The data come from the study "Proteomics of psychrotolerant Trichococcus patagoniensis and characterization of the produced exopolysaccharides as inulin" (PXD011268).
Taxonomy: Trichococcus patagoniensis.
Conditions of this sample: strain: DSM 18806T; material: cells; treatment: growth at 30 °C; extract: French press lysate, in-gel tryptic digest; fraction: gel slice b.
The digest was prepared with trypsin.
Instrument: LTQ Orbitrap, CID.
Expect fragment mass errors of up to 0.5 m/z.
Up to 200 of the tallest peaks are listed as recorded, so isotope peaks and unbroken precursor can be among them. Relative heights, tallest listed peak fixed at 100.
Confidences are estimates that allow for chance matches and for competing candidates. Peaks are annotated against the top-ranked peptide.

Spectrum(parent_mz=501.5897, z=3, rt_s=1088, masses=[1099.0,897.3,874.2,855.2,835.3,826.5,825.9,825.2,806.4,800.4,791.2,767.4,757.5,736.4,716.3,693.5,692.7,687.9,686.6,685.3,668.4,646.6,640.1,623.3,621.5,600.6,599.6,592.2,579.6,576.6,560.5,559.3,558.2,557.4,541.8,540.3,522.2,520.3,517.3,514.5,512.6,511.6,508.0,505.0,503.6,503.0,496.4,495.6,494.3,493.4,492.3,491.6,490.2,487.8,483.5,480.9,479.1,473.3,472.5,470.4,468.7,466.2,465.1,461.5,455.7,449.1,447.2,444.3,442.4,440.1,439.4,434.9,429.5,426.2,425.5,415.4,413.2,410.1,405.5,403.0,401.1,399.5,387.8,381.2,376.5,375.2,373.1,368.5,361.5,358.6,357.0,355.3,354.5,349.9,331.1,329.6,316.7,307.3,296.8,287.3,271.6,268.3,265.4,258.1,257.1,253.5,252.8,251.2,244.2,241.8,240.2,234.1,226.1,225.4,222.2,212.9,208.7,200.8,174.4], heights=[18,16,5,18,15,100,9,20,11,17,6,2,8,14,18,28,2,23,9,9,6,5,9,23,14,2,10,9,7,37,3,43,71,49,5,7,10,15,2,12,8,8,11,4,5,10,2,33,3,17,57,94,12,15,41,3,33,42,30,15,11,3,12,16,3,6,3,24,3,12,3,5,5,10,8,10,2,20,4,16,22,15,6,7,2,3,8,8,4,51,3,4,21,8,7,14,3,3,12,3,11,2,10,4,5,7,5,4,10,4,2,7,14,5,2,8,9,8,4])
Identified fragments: 225.4 is a2; 358.6 is y3; 405.5 is b4-H2O; 495.6 is y4; 505.0 is b9++; 576.6 is y10++; 668.4 is b6
Proposed sequence: DHVANMVLQHNPK, 0.99
Chemical formula: C64H103N21O19S
Bond coverage: 4 of 12
Order taken from the database: D1-V3, A4-M6, V7-Q9, N11-K13